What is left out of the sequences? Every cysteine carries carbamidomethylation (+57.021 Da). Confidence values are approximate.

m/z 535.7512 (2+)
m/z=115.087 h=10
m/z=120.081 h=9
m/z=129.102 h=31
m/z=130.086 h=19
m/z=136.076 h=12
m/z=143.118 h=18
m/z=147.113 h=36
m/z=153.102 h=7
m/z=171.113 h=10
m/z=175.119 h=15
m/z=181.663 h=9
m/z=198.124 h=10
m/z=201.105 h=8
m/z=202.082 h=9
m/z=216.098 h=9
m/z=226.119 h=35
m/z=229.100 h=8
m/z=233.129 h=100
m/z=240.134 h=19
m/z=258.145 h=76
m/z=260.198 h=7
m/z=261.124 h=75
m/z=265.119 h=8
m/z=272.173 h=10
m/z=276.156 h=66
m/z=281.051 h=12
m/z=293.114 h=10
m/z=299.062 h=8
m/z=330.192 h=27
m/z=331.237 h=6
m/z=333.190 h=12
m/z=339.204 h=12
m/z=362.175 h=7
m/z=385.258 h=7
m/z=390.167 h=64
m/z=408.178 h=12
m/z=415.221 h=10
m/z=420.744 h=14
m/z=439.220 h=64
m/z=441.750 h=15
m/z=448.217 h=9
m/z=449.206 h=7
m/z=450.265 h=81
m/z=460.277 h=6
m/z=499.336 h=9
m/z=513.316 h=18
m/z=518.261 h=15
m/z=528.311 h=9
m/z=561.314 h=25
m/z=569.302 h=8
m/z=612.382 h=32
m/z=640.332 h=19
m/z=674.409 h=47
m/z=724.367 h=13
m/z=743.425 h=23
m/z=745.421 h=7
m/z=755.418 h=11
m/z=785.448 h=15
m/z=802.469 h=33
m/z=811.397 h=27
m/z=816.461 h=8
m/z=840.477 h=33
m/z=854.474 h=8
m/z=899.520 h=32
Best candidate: GAMSYLDASR [90%]
Chemical formula: C44H71N13O16S | Monoisotopic mass: 1069.4862 Da | Explained intensity: 6% | From protein: Probable chromosome partitioning protein ParA (parA, Q1LVD4) | Protein's organism: Mycobacterium tuberculosis | Order taken from the database: G1-M3, Y5-L6, A8-S9
Annotated peaks: 811.397 [y7], 175.119 [y1], 724.367 [y6], 136.076 [Y immonium], 333.190 [y3], 448.217 [y4]
Probably mixed in: VAPQLTEAIK, 2+, precursor 535.32. Ions: 147.113 [y1], 171.113 [b2], 260.198 [y2], 331.237 [y3], 460.277 [y4], 674.409 [y6], 802.469 [y7], 899.520 [y8]

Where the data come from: Species sampled: Mycobacterium tuberculosis H37Rv. Proteolytic enzyme: trypsin. What were the spectra measured on? Orbitrap Eclipse.